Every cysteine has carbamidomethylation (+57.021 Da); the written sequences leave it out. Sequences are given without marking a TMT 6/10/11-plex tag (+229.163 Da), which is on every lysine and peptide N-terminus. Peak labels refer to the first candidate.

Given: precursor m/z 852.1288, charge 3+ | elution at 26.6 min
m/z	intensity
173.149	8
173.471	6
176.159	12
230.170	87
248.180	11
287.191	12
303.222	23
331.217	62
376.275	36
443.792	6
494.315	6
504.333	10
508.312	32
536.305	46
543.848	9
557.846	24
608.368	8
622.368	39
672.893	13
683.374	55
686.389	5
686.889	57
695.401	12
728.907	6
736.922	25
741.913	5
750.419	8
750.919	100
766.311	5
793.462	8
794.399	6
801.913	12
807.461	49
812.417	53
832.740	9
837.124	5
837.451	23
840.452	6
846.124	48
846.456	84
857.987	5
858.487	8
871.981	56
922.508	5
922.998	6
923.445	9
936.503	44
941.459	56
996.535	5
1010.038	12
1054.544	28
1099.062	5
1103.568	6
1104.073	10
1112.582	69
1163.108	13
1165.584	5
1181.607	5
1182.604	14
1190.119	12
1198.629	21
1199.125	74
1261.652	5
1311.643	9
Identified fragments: {"y1 +K": 376.275, "y2 +C": 536.305, "y3 +F": 683.374, "y4 +E": 812.417, "y5 +E": 941.459, "y6 +L": 1054.544, "y7 +Q": 1182.604, "y8 +E": 1311.643, "y14 2+": 1112.582, "b1 +T": 331.217, "b4 2+ +PTK": 443.792, "b5 2+ +E": 508.312, "b6 2+ +V": 557.846, "b7 2+ +E": 622.368, "b8 2+ +E": 686.889, "b9 2+ +Q": 750.919, "b10 2+ +L": 807.461, "b11 2+ +E": 871.981, "b12 2+ +E": 936.503, "b13 2+ +F": 1010.038, "y4-H2O": 794.399, "y5-H2O": 923.445, "y7-NH3": 1165.584, "y14-H2O 2+": 1103.568, "y14-NH3 2+": 1104.073, "b9-H2O 2+": 741.913, "a1": 303.222, "prec-H2O 3+": 846.124, "prec-NH3 3+": 846.456, "tag ion": 230.170}
Candidate sequences:
1. TPTKEVEEQLEEFCK (confidence 0.99)
Explained intensity: 75%
Organism: Chaetomium thermophilum

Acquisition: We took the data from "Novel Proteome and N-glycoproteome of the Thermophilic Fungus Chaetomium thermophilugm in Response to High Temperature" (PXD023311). Biological source: Thermochaetoides thermophila. Sample conditions: strain: CGMCC 3.17990; material: mycelium; medium: CCM medium; time: 3 days growth; temperature: 30, 50 and 55 °C mixed in one TMT set; fraction: 8. Digestion was done with trypsin. Data were collected with HCD fragmentation on Q Exactive Plus.